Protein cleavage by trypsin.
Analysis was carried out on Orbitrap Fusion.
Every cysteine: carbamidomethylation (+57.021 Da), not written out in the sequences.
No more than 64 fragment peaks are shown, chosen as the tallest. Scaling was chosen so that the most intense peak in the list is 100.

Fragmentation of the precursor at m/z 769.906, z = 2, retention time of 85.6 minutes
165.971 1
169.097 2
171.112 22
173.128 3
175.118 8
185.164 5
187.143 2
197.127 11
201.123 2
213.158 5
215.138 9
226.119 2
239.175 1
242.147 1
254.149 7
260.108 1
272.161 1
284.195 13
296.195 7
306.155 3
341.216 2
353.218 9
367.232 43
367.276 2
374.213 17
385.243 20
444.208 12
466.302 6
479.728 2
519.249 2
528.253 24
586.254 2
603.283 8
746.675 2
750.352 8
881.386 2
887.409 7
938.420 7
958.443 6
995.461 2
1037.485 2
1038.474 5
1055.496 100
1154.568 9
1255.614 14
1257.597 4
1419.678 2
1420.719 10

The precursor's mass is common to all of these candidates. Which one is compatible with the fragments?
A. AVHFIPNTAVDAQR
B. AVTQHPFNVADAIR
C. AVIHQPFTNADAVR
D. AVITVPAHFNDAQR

Best fit: D

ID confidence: firm, 99%
Interpreted peaks: 1055.496 [y9], 367.232 [b4-H2O], 528.253 [y9^2], 171.112 [b2], 385.243 [b4], 374.213 [y3], 1255.614 [y11], 284.195 [b3], 444.208 [y7^2], 197.127 [internal-VP], 215.138 [internal-IT], 1154.568 [y10], 175.118 [y1], 603.283 [y5], 750.352 [y6], 887.409 [y7], 466.302 [b5-H2O], 958.443 [y8], 1038.474 [y9-NH3], 213.158 [internal-VI], 185.164 [internal-VI-CO], 173.128 [internal-TV-CO], 306.155 [internal-PAH], 1037.485 [y9-H2O], 201.123 [internal-TV], 187.143 [internal-IT-CO], 519.249 [y9-H2O^2], 169.097 [internal-PA], 586.254 [y5-NH3], 479.728 [y8^2]